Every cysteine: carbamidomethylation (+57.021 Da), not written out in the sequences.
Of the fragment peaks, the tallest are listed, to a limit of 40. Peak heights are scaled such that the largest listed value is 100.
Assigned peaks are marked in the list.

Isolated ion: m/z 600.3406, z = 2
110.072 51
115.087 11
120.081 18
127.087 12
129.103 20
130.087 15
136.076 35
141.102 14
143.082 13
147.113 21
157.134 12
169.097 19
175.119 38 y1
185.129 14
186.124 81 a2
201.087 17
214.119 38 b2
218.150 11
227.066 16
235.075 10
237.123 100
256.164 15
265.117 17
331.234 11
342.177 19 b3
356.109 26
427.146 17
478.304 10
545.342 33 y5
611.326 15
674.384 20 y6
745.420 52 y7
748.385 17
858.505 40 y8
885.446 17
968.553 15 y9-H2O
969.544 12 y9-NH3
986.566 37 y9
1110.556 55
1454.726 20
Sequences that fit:
1) NVQLAEGLSIR: very strong
Mods: none | Formula: C51H90N16O17 | Monoisotopic mass: 1198.6670 Da | Bond coverage: 6 of 10 | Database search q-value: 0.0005 | Precursor neutral mass: 1198.667 Da | Order not shown by the fragments: N1-V2, G7-I10

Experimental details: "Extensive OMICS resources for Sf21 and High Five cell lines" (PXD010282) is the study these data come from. Species listed for the study: Spodoptera frugiperda and Trichoplusia ni. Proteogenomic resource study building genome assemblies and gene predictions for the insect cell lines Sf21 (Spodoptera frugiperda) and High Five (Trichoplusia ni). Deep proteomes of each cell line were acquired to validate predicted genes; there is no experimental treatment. Experimental condition: strain: Sf21; material: cells; extract: tryptic peptides, high pH reversed-phase prefractionated; method: MaxQuant Andromeda peak list, HCD FTMS. Digestion was done with trypsin. Processing: isotope clusters collapsed and converted to charge 1; other peaks left as measured.